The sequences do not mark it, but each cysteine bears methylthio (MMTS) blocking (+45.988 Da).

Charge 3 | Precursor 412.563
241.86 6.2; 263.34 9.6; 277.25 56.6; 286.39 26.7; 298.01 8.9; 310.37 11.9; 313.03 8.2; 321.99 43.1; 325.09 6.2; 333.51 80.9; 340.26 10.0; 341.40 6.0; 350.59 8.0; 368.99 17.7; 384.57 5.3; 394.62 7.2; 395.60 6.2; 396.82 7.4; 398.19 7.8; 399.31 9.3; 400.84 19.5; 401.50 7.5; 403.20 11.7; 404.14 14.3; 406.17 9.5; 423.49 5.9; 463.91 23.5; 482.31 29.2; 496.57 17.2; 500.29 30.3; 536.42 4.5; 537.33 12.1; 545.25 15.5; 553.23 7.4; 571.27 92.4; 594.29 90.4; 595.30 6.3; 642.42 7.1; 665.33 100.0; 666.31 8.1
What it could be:
  RIETAAGNLYK, 99%
Mods: none; Calculated mass: 1234.6670 Da; Share of listed intensity explained: 78%; Backbone bonds with an ion: 7 of 10; Measured neutral mass: 1234.667 Da; Order not fixed by the main ion series: R1-E3, N8-L9
Assigned peaks:
mz,ion
537.33,y4
594.29,y5
298.01,y5^2+
665.33,y6
333.51,y6^2+
368.99,y7^2+
399.31,b3
500.29,b4
571.27,b5
286.39,b5^2+
642.42,b6
321.99,b6^2+
463.91,b9^2+
545.25,b10^2+
482.31,b4-H2O
277.25,b5-H2O^2+
398.19,b8-H2O^2+
536.42,b10-H2O^2+
595.30,y5 iso1
666.31,y6 iso1

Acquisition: The specimen is from Bemisia tabaci. The sample: material: whole adult insects; medium: cotton seedlings. Enzyme: trypsin. What were the spectra measured on? LTQ Orbitrap Velos. Fragment masses are of low resolution, good to about 0.5 m/z.